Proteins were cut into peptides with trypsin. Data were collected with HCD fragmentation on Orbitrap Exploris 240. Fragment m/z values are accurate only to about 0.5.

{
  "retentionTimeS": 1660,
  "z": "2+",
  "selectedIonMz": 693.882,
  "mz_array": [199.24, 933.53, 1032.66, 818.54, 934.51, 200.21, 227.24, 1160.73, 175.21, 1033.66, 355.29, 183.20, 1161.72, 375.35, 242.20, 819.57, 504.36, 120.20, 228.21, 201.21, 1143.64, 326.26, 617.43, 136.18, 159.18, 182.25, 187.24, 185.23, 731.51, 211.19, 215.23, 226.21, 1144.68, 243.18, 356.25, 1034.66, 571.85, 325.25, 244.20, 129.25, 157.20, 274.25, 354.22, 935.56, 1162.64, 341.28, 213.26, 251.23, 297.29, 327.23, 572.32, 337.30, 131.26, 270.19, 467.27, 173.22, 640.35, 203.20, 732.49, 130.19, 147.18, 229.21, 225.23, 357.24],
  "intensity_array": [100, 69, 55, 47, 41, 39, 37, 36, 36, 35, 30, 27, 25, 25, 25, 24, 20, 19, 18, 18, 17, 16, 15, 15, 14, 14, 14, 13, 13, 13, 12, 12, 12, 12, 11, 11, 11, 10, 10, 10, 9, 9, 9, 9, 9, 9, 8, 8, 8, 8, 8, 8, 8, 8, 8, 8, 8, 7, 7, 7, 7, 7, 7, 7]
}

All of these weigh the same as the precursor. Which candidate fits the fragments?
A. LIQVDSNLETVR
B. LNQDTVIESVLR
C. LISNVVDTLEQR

Candidate A.

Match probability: 0.99
Peak annotations: 175.21 y1, 274.25 y2, 375.35 y3, 504.36 y4, 617.43 y5, 731.51 y6, 818.54 y7, 933.53 y8, 467.27 y8^2, 1032.66 y9, 1160.73 y10, 227.24 b2, 355.29 b3, 157.20 y1-H2O, 1143.64 y10-NH3, 337.30 b3-H2O, 199.24 a2, 732.49 y6 iso1, 819.57 y7 iso1, 934.51 y8 iso1, 1033.66 y9 iso1, 1144.68 y10-NH3 iso1, 1161.72 y10 iso1